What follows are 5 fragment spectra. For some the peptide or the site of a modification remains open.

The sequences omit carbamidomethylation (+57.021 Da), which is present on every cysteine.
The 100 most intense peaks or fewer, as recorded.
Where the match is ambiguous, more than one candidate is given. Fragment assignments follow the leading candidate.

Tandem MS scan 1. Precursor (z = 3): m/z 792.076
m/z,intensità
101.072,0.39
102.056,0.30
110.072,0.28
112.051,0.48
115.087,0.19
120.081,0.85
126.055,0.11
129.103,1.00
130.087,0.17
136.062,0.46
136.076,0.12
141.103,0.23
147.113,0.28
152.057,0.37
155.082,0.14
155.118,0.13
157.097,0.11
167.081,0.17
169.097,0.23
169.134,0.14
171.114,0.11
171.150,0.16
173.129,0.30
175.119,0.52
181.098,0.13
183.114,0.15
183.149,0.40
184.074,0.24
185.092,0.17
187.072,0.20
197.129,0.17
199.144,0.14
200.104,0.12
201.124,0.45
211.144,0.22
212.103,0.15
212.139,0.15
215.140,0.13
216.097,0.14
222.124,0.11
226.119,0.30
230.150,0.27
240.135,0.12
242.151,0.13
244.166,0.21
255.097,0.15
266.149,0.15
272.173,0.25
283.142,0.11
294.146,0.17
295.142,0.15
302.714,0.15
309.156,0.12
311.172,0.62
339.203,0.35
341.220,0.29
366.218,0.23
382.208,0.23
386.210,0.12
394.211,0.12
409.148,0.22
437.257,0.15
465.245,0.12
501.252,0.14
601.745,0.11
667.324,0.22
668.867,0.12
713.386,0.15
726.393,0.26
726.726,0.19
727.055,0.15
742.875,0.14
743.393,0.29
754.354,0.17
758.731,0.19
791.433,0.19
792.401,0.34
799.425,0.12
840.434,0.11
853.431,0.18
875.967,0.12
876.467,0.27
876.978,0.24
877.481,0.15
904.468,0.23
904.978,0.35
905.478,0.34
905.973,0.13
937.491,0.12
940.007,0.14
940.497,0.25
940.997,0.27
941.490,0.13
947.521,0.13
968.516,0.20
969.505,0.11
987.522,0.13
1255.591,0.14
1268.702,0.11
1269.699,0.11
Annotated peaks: 147.113 y1 +K, 987.522 y10, 1268.702 y13 +PAI, 947.521 y19^2, 409.148 b3 +S(ph)LQ, 129.103 y1-H2O, 130.087 y1-NH3, 201.124 y2-NH3, 969.505 y10-H2O, 183.114 b2-H3PO4, 311.172 b3-H3PO4, 382.208 b4-H3PO4, 101.072 immonium Q, 1269.699 y13 iso1
Best candidate: S(ph)LQAPIQLSSPAIPRPSSSSAAK selected as M+1, leaning

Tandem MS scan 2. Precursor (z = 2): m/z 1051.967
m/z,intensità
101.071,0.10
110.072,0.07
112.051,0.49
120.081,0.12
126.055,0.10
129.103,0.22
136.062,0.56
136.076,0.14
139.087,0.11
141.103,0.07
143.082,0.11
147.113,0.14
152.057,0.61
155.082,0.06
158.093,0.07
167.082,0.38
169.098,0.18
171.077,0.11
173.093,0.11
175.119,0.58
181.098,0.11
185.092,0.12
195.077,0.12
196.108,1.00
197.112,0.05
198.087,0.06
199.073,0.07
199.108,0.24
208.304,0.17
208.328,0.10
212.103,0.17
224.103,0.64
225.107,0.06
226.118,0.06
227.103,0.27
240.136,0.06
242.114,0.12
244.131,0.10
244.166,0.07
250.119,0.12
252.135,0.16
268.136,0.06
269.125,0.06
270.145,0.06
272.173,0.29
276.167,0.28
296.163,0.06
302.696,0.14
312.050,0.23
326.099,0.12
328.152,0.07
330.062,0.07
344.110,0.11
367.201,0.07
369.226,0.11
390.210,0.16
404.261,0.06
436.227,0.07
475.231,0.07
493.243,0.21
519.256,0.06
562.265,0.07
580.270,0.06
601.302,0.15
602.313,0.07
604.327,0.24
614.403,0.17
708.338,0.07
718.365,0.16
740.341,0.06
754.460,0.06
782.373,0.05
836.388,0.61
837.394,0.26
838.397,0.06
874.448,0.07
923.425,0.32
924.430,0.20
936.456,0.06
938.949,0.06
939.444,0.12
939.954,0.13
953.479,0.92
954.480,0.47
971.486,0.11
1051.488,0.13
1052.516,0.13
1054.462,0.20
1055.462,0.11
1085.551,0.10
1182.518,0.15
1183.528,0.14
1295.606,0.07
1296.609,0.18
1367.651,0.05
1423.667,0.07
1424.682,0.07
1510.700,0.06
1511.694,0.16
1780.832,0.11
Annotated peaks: 175.119 y1 +R, 276.167 y2 +T, 390.210 y3 +N, 519.256 y4 +E, 836.388 y7 +PGY, 923.425 y8 +S, 1054.462 y9 +M, 1182.518 y10 +Q, 1295.606 y11 +L, 1423.667 y13 +GA, 1510.700 y14 +S, 938.949 y18^2, 158.093 y1-NH3, 782.373 y15-H2O^2, 224.103 b3-H3PO4, 493.243 b6-H3PO4, 580.270 b7-H3PO4, 708.338 b9-H3PO4, 242.114 internal SPG, 252.135 internal PTA-H2O, 270.145 internal PTA, 296.163 internal PPT, 367.201 internal PPTA, 101.071 immonium Q, 136.076 immonium Y, 225.107 b3-H3PO4 iso1, 837.394 y7 iso1, 838.397 y7 iso2, 924.430 y8 iso1, 939.444 y18^2 iso1, 939.954 y18^2 iso2, 1055.462 y9 iso1, 1183.528 y10 iso1, 1296.609 y11 iso1, 1424.682 y13 iso1, 1511.694 y14 iso1
Best candidate: GS(ph)PPTASGALQMSPGYENTR selected as M+2, doubtful / GSPPT(ph)ASGALQMSPGYENTR selected as M+2, doubtful / GSPPTAS(ph)GALQMSPGYENTR selected as M+2, doubtful
Same sequence; the site is what is uncertain.
Protein's organism: Neurospora crassa

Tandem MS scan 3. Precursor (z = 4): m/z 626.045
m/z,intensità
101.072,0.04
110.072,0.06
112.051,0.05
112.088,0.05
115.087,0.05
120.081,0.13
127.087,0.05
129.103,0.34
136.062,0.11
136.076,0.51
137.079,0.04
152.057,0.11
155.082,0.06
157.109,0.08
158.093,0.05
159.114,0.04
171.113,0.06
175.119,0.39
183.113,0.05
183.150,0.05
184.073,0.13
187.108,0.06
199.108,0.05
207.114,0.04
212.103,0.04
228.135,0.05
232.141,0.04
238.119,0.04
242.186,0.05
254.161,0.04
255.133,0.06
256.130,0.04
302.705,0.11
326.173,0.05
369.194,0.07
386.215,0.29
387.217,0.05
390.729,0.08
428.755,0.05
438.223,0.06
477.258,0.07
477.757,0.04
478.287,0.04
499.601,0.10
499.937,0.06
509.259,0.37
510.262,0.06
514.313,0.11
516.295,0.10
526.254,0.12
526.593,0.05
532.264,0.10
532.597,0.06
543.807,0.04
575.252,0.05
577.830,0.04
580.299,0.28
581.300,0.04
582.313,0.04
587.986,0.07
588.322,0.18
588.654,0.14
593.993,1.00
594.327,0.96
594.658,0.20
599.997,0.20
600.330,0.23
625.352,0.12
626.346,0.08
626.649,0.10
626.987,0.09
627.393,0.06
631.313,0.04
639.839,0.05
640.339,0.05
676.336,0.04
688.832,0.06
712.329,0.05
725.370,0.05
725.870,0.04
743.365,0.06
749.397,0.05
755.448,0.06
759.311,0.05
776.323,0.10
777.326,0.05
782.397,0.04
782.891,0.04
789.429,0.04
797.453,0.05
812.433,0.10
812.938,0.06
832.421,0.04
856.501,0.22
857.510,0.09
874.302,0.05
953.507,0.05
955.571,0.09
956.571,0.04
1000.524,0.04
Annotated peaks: 175.119 y1 +R, 386.215 y3 +PN, 514.313 y4 +K, 755.448 y6 +QL, 856.501 y7 +T, 428.755 y7^2, 955.571 y8 +V, 478.287 y8^2, 543.807 y9^2 +M, 874.302 b7, 157.109 y1-H2O, 158.093 y1-NH3, 369.194 y3-NH3, 575.252 b5-H3PO4, 776.323 b7-H3PO4, 238.119 internal GPT-H2O, 256.130 internal GPT, 101.072 immonium Q, 112.088 immonium R-NH3, 120.081 immonium F, 387.217 y3 iso1, 777.326 b7-H3PO4 iso1, 857.510 y7 iso1, 956.571 y8 iso1
Best candidate: KS(ph)FDDSNLGDGPTMVTQLKPNR selected as M+1, tentative / KSFDDS(ph)NLGDGPTMVTQLKPNR selected as M+1, tentative
Same sequence; the site is what is uncertain.
Protein's organism: Neurospora crassa

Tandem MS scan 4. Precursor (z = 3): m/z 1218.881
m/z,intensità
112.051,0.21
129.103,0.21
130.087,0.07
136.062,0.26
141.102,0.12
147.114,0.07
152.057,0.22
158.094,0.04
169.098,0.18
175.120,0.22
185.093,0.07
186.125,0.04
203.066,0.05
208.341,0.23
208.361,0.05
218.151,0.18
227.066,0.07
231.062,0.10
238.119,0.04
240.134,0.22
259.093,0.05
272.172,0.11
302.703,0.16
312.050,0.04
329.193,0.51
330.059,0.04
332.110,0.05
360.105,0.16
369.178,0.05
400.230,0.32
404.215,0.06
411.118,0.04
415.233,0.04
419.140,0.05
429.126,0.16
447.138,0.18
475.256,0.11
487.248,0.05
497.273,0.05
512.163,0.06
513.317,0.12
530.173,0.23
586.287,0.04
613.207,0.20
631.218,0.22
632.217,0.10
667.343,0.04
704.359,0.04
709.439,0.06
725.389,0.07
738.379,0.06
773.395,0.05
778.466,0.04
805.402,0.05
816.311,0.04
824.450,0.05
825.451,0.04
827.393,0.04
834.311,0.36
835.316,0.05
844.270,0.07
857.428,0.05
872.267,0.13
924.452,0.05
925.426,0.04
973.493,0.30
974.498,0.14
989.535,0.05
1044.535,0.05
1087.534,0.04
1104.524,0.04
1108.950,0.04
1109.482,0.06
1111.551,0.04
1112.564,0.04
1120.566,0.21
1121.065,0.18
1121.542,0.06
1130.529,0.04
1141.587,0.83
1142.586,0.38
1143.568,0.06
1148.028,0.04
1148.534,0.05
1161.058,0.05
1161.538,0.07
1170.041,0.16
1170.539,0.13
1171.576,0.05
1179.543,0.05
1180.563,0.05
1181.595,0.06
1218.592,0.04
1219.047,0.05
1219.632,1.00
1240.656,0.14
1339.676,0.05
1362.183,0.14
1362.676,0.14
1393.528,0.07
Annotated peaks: 147.114 y1 +K, 218.151 y2 +A, 404.215 y4 +GE, 475.256 y5 +A, 704.359 y7 +TQ, 805.402 y8 +T, 973.493 y10 +PA, 487.248 y10^2, 1044.535 y11 +A, 1141.587 y12 +P, 1240.656 y13 +V, 203.066 b2 +SD, 872.267 b8, 129.103 y1-H2O, 130.087 y1-NH3, 586.287 y6-NH3, 1393.528 b15-H3PO4, 844.270 a8, 240.134 internal APA, 369.178 internal PAAE, 497.273 internal PAAEK, 974.498 y10 iso1, 1142.586 y12 iso1
Best candidate: SDDS(ph)TTNAPAAAAAS(ph)PTPAAEKEVVPAPATTQAGEAK selected as M+1, doubtful / SDDST(ph)TNAPAAAAAS(ph)PTPAAEKEVVPAPATTQAGEAK selected as M+1, doubtful / SDDSTT(ph)NAPAAAAAS(ph)PTPAAEKEVVPAPATTQAGEAK selected as M+1, doubtful / SDDS(ph)TTNAPAAAAASPT(ph)PAAEKEVVPAPATTQAGEAK selected as M+1, doubtful
Same sequence; the site is what is uncertain.

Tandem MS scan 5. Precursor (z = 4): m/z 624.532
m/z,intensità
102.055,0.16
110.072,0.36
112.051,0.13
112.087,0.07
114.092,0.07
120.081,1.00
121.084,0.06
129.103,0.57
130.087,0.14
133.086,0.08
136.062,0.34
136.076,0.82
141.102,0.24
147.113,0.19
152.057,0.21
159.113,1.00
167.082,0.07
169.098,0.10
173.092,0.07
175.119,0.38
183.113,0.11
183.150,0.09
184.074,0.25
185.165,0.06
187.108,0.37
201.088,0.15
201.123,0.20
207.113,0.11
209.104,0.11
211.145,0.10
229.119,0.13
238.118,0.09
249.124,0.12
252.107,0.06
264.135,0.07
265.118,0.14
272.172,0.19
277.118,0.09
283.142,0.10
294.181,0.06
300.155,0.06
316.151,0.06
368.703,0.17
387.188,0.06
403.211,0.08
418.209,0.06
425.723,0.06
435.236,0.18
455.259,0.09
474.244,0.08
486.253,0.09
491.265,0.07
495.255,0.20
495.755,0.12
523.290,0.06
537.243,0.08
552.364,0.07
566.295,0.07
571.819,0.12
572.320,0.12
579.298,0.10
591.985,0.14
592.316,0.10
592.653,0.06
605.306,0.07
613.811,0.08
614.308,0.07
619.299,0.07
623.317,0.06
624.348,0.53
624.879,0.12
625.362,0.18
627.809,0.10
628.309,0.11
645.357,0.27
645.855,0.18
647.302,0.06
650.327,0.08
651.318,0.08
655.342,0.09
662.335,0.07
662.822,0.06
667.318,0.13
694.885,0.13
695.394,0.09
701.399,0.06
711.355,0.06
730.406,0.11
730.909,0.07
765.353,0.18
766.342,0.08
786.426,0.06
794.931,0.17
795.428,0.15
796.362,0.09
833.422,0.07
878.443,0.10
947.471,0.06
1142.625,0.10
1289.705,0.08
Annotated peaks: 175.119 y1 +R, 130.087 y3^3 +GR, 368.703 y6^2 +PHN, 229.119 b2 +LD, 651.318 b6, 765.353 b7 +N, 878.443 b8 +L, 796.362 b15^2, 403.211 y7-H3PO4^2, 495.255 y9-H3PO4^2, 579.298 y11-H3PO4^2, 655.342 b13-H3PO4^2, 201.123 a2, 623.317 a6, 110.072 immonium H, 112.087 immonium R-NH3, 495.755 y9-H3PO4^2 iso1
Best candidate: LDLDGHNLPPS(ph)PAPSS(ph)PHNGRR selected as M+1, fairly confident
Theoretical neutral mass: 2493.0952 Da | Protein's organism: Neurospora crassa

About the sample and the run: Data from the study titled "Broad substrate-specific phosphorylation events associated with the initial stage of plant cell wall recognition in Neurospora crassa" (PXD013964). The sample material stems from Neurospora crassa. The digest was prepared with trypsin. Instrument for these spectra: Q Exactive.